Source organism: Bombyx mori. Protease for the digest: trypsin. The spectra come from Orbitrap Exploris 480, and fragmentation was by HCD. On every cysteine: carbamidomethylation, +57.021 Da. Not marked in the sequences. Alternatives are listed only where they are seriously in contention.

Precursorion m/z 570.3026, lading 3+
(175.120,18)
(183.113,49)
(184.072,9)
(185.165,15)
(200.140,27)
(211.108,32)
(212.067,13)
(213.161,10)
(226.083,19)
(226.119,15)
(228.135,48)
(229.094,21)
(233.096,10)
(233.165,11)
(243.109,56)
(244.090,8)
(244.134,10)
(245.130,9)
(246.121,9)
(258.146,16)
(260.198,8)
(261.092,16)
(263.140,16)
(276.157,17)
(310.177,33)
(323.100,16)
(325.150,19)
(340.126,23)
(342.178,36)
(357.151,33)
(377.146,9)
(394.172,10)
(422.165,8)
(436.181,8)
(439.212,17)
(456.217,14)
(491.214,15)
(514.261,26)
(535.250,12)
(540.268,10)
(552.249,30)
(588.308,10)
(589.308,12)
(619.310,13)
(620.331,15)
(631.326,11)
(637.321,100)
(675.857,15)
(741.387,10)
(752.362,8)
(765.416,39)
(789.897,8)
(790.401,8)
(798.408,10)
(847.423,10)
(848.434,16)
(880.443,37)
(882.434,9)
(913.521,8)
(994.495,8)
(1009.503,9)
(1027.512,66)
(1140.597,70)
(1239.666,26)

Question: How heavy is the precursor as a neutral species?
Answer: With 1.00728 as the proton mass, (m/z − 1.00728) × 3 = 1707.886 Da.

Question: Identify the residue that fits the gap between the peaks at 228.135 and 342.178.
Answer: For a gap of 114.043, the match is asparagine (N), with residue mass 114.043.

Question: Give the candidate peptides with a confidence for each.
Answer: LNNQVLFDKPTYEK (confidence 0.99)

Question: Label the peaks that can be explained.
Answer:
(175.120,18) [n/a]
(183.113,49) [n/a]
(184.072,9) [n/a]
(185.165,15) [int VL-CO]
(200.140,27) [a_2]
(211.108,32) [b_2-NH3]
(212.067,13) [n/a]
(213.161,10) [int VL]
(226.083,19) [n/a]
(226.119,15) [n/a]
(228.135,48) [b_2]
(229.094,21) [int NN]
(233.096,10) [n/a]
(233.165,11) [n/a]
(243.109,56) [int NQ]
(244.090,8) [n/a]
(244.134,10) [n/a]
(245.130,9) [n/a]
(246.121,9) [n/a]
(258.146,16) [y_2-H2O]
(260.198,8) [n/a]
(261.092,16) [n/a]
(263.140,16) [n/a]
(276.157,17) [y_2]
(310.177,33) [n/a]
(323.100,16) [n/a]
(325.150,19) [b_3-NH3]
(340.126,23) [n/a]
(342.178,36) [b_3]
(357.151,33) [int NNQ]
(377.146,9) [n/a]
(394.172,10) [n/a]
(422.165,8) [n/a]
(436.181,8) [n/a]
(439.212,17) [n/a]
(456.217,14) [n/a]
(491.214,15) [int PTYE]
(514.261,26) [y_8++]
(535.250,12) [n/a]
(540.268,10) [y_4]
(552.249,30) [n/a]
(588.308,10) [n/a]
(589.308,12) [n/a]
(619.310,13) [y_5-H2O]
(620.331,15) [y_10++]
(631.326,11) [n/a]
(637.321,100) [y_5]
(675.857,15) [y_11-NH3++]
(741.387,10) [y_12++]
(752.362,8) [n/a]
(765.416,39) [y_6]
(789.897,8) [y_13-NH3++]
(790.401,8) [y_13-NH3++ isotope]
(798.408,10) [y_13++]
(847.423,10) [n/a]
(848.434,16) [n/a]
(880.443,37) [y_7]
(882.434,9) [n/a]
(913.521,8) [n/a]
(994.495,8) [n/a]
(1009.503,9) [y_8-H2O]
(1027.512,66) [y_8]
(1140.597,70) [y_9]
(1239.666,26) [y_10]

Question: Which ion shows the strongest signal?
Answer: Assignment for m/z 637.321: y_5, i.e. the last 5 residues (PTYEK), charge 1+.